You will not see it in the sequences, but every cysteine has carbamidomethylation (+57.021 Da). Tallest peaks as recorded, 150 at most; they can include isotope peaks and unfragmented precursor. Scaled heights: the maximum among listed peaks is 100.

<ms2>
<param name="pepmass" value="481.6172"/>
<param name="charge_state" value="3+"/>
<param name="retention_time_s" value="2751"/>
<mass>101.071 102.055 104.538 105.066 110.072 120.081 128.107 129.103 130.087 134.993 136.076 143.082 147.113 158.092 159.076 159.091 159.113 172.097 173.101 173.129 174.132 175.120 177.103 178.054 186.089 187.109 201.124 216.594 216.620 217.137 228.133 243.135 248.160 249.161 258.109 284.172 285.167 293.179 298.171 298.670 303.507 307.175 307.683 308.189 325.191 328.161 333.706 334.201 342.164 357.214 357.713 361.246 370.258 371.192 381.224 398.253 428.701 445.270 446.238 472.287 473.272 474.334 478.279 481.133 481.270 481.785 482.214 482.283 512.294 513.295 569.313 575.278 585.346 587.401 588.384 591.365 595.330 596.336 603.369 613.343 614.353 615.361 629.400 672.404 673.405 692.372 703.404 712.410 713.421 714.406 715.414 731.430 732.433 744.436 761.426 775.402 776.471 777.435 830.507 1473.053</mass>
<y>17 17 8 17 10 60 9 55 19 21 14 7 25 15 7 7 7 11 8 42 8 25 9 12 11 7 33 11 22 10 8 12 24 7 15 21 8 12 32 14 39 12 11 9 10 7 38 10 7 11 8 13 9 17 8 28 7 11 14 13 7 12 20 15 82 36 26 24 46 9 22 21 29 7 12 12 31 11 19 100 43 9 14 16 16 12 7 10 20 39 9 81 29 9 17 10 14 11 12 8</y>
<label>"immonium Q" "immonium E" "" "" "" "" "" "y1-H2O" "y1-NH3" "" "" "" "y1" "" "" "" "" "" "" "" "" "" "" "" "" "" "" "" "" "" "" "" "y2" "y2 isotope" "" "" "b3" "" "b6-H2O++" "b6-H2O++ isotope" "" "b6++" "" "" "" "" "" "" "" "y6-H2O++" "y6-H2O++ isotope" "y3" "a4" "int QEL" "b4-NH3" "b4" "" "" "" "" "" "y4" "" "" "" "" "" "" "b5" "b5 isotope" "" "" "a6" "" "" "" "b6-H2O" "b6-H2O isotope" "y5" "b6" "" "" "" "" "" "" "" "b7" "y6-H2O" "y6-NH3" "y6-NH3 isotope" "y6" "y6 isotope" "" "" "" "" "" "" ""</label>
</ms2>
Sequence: RAGINTVQELITK (0.99)
Molecular formula: C62H111N19O20 | Theoretical neutral mass: 1441.8253 Da | Precursor error: +3.1 ppm | Intensity explained: 41% | Neutral mass: 1441.830 Da | Residues whose order the peaks leave open: R1-G3

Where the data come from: The biological material was derived from Cohnella sp. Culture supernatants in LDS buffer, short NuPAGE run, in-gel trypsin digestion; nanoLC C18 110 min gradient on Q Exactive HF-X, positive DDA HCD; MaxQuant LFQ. Recorded for this sample: strain: 56 VKM B-36720; genome: JAZDQE000000000; material: culture supernatant (secretome); extract: in-gel tryptic digest. Digestion: trypsin. Fragmentation type: HCD.